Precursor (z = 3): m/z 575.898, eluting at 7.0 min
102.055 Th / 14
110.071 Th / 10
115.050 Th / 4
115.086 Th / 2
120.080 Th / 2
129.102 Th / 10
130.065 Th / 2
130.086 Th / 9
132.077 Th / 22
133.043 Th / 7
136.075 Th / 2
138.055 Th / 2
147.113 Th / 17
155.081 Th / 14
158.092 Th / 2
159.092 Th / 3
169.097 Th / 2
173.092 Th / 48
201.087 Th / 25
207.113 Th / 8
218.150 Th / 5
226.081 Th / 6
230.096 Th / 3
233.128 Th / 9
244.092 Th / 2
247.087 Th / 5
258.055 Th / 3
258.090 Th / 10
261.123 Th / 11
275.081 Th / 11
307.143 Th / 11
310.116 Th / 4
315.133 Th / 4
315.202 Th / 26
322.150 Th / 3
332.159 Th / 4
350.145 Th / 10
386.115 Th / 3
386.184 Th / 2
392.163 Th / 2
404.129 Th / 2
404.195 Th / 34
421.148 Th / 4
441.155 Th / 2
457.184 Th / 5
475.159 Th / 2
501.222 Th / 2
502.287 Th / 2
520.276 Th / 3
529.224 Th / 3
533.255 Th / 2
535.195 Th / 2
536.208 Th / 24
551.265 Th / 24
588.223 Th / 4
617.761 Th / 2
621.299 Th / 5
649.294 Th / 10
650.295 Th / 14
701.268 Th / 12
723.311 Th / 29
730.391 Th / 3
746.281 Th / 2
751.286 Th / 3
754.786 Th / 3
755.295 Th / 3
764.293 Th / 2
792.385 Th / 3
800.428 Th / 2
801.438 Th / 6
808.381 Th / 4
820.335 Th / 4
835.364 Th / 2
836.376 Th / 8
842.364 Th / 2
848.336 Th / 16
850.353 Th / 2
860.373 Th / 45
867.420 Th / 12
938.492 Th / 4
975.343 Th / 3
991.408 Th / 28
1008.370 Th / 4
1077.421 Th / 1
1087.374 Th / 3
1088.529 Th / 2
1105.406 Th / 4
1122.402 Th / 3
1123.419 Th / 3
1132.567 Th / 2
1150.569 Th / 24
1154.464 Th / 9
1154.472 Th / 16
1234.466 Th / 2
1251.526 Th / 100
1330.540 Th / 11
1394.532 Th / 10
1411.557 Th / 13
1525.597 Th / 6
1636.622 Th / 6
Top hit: AENC[Carbamidomethyl]PYMHGDFPC[Carbamidomethyl]K, 99%
Mods: carbamidomethylation on C4 and carbamidomethylation on C13; Molecular formula: C73H104N20O23S3; Calculated monoisotopic mass: 1724.6745 Da; Backbone bonds with an ion: 11 of 13; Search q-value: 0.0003; Neutral mass: 1724.672 Da; Residues whose order the peaks leave open: A1-E2, G9-D10
Ion assignments: 147.113 (y1+), 307.143 (y2+), 404.195 (y3+), 551.265 (y4+), 723.311 (y6+), 860.373 (y7+), 991.408 (y8+), 1154.472 (y9+), 1251.526 (y10+), 1411.557 (y11+), 1525.597 (y12+), 201.087 (b2+), 315.133 (b3+), 475.159 (b4+), 129.102 (y1-H2O+), 130.086 (y1-NH3+), 386.184 (y3-H2O+), 533.255 (y4-H2O+), 842.364 (y7-H2O+), 1394.532 (y11-NH3+), 754.786 (y12-NH3++), 1636.622 (y13-H2O+), 701.268 (b12-H2O++), 173.092 (a2+), 226.081 (int. EN-H2O), 230.096 (int. C[Carbamidomethyl]P-CO), 233.128 (int. PY-CO), 244.092 (int. EN), 247.087 (int. NC[Carbamidomethyl]-CO), 258.090 (int. C[Carbamidomethyl]P), 261.123 (int. PY), 275.081 (int. NC[Carbamidomethyl]), 310.116 (int. HGD), 392.163 (int. PYM), 441.155 (int. MHGD), 457.184 (int. HGDF), 529.224 (int. PYMH), 535.195 (int. NC[Carbamidomethyl]PY), 102.055 (E immonium), 110.071 (H immonium), 120.080 (F immonium), 133.043 (C(cam) immonium), 136.075 (Y immonium)

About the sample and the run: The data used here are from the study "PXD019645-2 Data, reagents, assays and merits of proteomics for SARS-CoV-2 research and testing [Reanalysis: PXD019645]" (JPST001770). The protein sample was treated with trypsin for digestion. Instrument used: Orbitrap Fusion Lumos.